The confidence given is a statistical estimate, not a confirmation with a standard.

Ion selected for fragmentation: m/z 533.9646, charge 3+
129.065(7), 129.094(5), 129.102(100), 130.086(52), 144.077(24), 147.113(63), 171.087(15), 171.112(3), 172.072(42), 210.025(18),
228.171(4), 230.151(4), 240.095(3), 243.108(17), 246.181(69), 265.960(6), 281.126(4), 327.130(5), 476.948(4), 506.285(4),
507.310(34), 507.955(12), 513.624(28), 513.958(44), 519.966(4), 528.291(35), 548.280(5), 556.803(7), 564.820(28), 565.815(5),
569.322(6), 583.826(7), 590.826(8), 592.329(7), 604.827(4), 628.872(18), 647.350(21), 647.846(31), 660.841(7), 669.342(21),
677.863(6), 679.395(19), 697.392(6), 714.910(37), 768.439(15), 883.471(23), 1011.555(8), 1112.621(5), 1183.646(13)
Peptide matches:
- (carb)-QATKDAGRIAGLEVK: very likely
PTMs: carbamylation on the N-terminus
Precursor error: -1.3 ppm
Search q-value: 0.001
Observed mass: 1598.872 Da
Peaks accounted for: AG internal at 129.065; y(1)-H2O+ at 129.102; y(1)-NH3+ at 130.086; a(1)+ at 144.077; y(1)+ at 147.113; GL internal at 171.112; b(1)+ at 172.072; y(2)-H2O+ at 228.171; TK internal at 230.151; b(2)+ at 243.108; y(2)+ at 246.181; b(3)-NH3+ at 327.130; y(14)+++ at 476.948; y(10)++ at 507.310; b(10)++ at 528.291; b(11)-NH3++ at 548.280; b(11)++ at 556.803; y(11)++ at 564.820; b(12)-NH3++ at 604.827; y(12)++ at 628.872; b(13)-NH3++ at 669.342; b(13)++ at 677.863; y(13)++ at 679.395; y(14)++ at 714.910

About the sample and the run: The protease here was trypsin. The measurements were made on Q Exactive Plus.